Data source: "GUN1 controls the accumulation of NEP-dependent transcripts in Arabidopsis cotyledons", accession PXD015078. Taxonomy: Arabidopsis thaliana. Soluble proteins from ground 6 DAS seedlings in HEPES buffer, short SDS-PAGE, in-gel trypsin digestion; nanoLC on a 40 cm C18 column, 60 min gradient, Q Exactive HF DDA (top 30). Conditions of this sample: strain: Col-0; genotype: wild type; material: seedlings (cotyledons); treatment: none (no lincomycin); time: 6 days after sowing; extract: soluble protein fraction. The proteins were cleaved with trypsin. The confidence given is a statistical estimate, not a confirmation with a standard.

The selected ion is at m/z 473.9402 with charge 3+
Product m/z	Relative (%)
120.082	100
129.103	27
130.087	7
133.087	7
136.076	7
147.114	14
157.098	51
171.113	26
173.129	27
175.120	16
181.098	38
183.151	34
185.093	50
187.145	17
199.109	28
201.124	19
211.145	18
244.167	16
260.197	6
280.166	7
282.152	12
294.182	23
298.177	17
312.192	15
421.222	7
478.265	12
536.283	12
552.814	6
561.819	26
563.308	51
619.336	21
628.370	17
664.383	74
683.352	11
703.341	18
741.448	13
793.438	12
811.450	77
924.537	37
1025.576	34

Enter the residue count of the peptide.
Residue count: 12.

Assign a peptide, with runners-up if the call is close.
SPLPTLFTYRPK [0.99]

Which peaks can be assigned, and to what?
147.114: y1+ +K
244.167: y2+ +P
664.383: y5+ +TYR
811.450: y6+ +F
924.537: y7+ +L
1025.576: y8+ +T
561.819: y9++ +P
185.093: b2+ +SP
298.177: b3+ +L
129.103: y1-H2O+
130.087: y1-NH3+
793.438: y6-H2O+
552.814: y9-H2O++
280.166: b3-H2O+
478.265: b5-H2O+
157.098: a2+
171.113: int(PT-CO)
181.098: int(PT-H2O)
183.151: int(PL-CO)
199.109: int(PT)
211.145: int(PL)
294.182: int(LPT-H2O)
312.192: int(LPT)
421.222: int(TYR)
120.082: imm F
136.076: imm Y